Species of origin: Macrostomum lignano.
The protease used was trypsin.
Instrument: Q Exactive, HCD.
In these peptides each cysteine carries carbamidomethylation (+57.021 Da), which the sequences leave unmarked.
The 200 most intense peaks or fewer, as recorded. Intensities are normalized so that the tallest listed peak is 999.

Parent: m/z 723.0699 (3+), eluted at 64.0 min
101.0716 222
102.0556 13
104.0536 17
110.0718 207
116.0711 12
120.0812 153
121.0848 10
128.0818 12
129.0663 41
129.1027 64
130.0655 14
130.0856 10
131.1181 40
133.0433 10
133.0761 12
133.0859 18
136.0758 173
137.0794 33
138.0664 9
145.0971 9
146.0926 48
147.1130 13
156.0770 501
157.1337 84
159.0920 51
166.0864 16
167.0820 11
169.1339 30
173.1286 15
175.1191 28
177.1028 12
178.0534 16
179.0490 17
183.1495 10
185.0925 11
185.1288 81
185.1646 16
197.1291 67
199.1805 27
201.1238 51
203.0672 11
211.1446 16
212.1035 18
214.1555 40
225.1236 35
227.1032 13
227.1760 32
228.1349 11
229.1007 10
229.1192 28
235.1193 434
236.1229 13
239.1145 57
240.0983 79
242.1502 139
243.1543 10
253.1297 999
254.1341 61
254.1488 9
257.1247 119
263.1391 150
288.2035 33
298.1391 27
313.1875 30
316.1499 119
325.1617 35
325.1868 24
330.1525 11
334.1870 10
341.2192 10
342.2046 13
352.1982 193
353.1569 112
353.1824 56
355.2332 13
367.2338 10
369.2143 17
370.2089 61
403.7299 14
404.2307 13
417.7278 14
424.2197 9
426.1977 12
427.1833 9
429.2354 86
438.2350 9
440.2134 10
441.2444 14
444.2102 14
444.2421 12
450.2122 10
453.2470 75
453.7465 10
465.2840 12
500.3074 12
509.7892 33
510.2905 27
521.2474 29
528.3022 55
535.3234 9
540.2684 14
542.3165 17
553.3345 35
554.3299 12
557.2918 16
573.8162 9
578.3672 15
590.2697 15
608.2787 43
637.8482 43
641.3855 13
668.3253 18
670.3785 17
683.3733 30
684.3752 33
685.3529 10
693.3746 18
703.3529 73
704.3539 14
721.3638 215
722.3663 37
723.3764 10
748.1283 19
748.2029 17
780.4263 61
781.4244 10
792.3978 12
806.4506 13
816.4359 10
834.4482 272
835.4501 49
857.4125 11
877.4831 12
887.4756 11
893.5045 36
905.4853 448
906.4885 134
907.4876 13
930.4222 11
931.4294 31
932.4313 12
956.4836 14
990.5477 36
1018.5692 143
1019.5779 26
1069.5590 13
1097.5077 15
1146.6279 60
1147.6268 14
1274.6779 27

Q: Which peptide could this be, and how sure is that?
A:
- SGAHPASLIALQQISDLLVPH, 99%

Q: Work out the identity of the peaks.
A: immonium Q (101.0716); immonium H (110.0718); GA internal (129.0663); y1-H2O (138.0664); y1 (156.0770); IA-CO internal (157.1337); VP-CO internal (169.1339); SL-CO internal (173.1286); IA internal (185.1288); VP internal (197.1291); LI-CO internal (199.1805); SL internal (201.1238); SD internal (203.0672); LQ-CO internal (214.1555); LI internal (227.1760); DL internal (229.1192); y2-H2O (235.1193); y2-H2O isotope (236.1229); LQ internal (242.1502); LQ internal isotope (243.1543); y2 (253.1297); y2 isotope (254.1341); QQ internal (257.1247); ISD-H2O internal (298.1391); ALQ internal (313.1875); ISD internal (316.1499); a4 (325.1617); y3-H2O (334.1870); DLL internal (342.2046); y3 (352.1982); b4 (353.1569); PASL internal (369.2143); LQQ internal (370.2089); b9 2+ (417.7278); ISDL internal (429.2354); ALQQ internal (441.2444); QISD internal (444.2102); b10-H2O 2+ (444.2421); b5 (450.2122); b10 2+ (453.2470); b10 2+ isotope (453.7465); y4 (465.2840); b11 2+ (509.7892); b11 2+ isotope (510.2905); b6 (521.2474); PASLIA internal (553.3345); b12 2+ (573.8162); y5 (578.3672); b7-H2O (590.2697); b7 (608.2787); b13 2+ (637.8482); b8-H2O (703.3529); b8-H2O isotope (704.3539); b8 (721.3638); b8 isotope (722.3663); b8 2nd isotope (723.3764); y7 (780.4263); y7 isotope (781.4244); a9 (806.4506); b9-H2O (816.4359); b9 (834.4482); b9 isotope (835.4501); b10-H2O (887.4756); y8 (893.5045); b10 (905.4853); b10 isotope (906.4885); b10 2nd isotope (907.4876); b11 (1018.5692); b11 isotope (1019.5779); b12 (1146.6279); b12 isotope (1147.6268); b13 (1274.6779)